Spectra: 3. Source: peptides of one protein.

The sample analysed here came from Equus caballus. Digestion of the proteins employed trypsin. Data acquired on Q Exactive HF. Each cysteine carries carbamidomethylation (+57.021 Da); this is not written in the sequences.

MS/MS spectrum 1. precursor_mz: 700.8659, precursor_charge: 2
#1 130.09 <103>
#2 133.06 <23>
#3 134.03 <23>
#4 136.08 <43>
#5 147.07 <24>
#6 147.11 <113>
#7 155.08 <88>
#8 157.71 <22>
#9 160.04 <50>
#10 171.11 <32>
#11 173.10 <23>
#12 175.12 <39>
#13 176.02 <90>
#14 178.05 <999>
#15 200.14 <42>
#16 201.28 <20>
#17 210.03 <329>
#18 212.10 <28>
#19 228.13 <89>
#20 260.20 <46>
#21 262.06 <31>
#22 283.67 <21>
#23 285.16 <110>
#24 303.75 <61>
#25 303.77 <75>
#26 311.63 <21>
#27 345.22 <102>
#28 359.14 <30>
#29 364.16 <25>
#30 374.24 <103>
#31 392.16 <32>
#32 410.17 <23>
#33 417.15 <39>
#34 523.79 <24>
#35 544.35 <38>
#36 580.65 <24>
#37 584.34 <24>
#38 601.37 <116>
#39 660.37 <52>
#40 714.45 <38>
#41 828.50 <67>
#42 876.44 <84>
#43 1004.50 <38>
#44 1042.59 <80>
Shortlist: {"GPGM[+15.9949]DVNLGGLNLK": "99%"}
Ions assigned: 130.09 [y1-17], 147.11 [y1], 155.08 [b2], 212.10 [b3], 228.13 [internal-LGG], 260.20 [y2], 359.14 [b4], 374.24 [y3], 410.17 [b5-64], 417.15 [internal-PGM[+15.9949]D], 544.35 [y5], 584.34 [y6-17], 601.37 [y6], 714.45 [y7], 828.50 [y8], 1042.59 [y10]
Another precursor seems to contribute: IGNLQTDLSDGLR [z=2] - 171.11 [b2], 175.12 [y1], 285.16 [b3], 345.22 [y3], 660.37 [y6], 876.44 [y8], 1004.50 [y9]

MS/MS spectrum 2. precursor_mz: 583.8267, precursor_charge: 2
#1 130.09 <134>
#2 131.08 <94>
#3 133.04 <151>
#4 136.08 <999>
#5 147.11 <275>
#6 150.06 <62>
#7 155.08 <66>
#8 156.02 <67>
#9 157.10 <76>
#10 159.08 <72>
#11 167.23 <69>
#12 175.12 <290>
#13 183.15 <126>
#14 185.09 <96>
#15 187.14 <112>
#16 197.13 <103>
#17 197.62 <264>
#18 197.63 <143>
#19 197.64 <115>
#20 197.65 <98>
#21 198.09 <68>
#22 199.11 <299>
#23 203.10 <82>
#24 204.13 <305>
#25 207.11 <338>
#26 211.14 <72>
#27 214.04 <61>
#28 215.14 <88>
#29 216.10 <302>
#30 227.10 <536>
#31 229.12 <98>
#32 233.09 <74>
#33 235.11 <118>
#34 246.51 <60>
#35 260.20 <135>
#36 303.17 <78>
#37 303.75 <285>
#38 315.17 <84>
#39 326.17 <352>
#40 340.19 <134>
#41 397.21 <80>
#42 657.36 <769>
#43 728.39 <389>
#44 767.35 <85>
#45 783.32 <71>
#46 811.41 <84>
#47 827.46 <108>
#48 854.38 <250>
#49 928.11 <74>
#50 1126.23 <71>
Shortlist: {"LPEVAPGGLEGK": "99%"}
Ions assigned: 130.09 [y1-17], 147.11 [y1], 183.15 [a2], 204.13 [y2], 211.14 [b2], 315.17 [y3-18], 326.17 [internal-PEV], 340.19 [b3], 397.21 [internal-PEVA], 657.36 [y7], 728.39 [y8], 827.46 [y9]

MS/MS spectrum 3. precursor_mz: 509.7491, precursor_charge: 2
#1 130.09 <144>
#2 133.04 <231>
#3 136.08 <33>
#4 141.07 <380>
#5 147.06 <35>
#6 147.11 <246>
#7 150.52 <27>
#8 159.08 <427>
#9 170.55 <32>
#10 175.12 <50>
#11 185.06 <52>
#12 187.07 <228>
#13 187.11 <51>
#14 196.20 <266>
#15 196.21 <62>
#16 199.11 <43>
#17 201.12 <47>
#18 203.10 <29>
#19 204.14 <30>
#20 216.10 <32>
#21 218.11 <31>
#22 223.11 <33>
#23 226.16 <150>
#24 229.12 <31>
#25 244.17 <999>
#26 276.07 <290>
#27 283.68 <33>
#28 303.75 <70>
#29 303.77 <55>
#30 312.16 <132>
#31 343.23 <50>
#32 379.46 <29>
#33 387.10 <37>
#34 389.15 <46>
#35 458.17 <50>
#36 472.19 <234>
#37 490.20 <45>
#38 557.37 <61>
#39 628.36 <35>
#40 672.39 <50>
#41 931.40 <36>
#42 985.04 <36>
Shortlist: {"GECDITVPK": "99%"}
Ions assigned: 130.09 [y1-17], 133.04 [C(cam) immonium], 147.11 [y1], 159.08 [a2], 187.07 [b2], 201.12 [internal-TV], 226.16 [y2-18], 229.12 [internal-DI], 244.17 [y2], 276.07 [internal-CD], 343.23 [y3], 389.15 [internal-CDI], 490.20 [internal-CDIT], 557.37 [y5], 672.39 [y6]

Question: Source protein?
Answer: AHNAK nucleoprotein (AHNAK, A0A3Q2HJF2).